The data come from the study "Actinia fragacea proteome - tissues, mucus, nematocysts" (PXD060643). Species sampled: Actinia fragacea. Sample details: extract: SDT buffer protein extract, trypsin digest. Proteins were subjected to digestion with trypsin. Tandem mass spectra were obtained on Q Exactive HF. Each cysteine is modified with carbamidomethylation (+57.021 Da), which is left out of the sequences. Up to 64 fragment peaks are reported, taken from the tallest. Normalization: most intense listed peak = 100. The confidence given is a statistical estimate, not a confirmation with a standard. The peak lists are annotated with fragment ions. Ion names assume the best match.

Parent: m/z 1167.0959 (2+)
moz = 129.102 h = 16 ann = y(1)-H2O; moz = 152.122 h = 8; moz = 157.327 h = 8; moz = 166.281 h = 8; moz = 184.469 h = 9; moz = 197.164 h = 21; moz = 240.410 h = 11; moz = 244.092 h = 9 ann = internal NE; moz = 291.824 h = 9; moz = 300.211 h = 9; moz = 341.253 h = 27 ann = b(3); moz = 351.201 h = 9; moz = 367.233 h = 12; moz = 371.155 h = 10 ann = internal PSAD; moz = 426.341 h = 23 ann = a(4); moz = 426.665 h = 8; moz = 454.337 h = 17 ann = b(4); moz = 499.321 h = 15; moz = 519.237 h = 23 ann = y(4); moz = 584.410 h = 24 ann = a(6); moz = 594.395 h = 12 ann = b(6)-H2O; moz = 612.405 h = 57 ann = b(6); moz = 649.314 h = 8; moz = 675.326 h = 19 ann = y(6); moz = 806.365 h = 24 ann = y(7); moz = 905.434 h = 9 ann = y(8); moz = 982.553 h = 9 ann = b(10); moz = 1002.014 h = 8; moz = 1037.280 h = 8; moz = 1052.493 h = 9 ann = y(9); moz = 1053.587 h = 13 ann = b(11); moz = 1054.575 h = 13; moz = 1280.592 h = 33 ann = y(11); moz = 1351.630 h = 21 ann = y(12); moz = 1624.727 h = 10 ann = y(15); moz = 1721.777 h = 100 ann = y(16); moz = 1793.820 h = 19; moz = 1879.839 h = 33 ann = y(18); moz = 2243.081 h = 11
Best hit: KVIISAPSADAPMFVMGVNEEK
Chance of being right: 99%
Modifications: none
Molecular formula: C103H169N25O32S2
Explained intensity: 72%
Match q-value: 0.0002
Source protein: Glyceraldehyde-3-phosphate dehydrogenase (LOC116300146, A0A6P8I9T7)
Order taken from the database: K1-I3, S5-A6, S8-D10, P12-M13, G17-V18, N19-K22